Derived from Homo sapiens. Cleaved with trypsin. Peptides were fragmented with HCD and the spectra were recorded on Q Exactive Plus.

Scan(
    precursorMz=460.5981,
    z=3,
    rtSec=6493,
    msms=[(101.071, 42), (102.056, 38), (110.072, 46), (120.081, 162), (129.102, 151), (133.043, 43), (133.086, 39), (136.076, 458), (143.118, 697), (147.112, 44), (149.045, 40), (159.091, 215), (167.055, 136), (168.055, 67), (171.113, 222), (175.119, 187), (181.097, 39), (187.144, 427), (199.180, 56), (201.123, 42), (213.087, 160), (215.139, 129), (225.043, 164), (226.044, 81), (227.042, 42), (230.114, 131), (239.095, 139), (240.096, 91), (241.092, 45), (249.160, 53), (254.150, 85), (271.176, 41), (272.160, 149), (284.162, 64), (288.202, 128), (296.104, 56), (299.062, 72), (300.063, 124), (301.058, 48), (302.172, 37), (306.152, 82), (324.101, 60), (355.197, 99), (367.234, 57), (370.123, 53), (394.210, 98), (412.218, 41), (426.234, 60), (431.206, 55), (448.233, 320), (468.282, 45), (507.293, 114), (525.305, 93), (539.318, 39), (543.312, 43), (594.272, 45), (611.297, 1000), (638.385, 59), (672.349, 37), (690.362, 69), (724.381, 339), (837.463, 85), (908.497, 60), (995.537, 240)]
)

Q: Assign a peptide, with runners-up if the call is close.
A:
#1 AVTLSALIYC[Carbamidomethyl]LR, 99%

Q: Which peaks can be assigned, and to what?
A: y1 +R (175.119) | y2 +L (288.202) | y3 +C[Carbamidomethyl] (448.233) | y4 +Y (611.297) | y4^2 (306.152) | y5 +I (724.381) | y6 +L (837.463) | y7 +A (908.497) | y8 +S (995.537) | b2 +AV (171.113) | b3 +T (272.160) | b6 +LSA (543.312) | y2-NH3 (271.176) | y3-NH3 (431.206) | y4-NH3 (594.272) | b3-H2O (254.150) | b4-H2O (367.234) | b6-H2O (525.305) | b7-H2O (638.385) | a2 (143.118) | int(TL-CO) (187.144) | int(VT) (201.123) | int(TL) (215.139) | int(TLS-H2O) (284.162) | int(YC[Carbamidomethyl]-CO) (296.104) | int(TLS) (302.172) | int(YC[Carbamidomethyl]) (324.101) | imm C(cam) (133.043) | imm Y (136.076)

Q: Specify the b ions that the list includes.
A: b2, b3 and b6.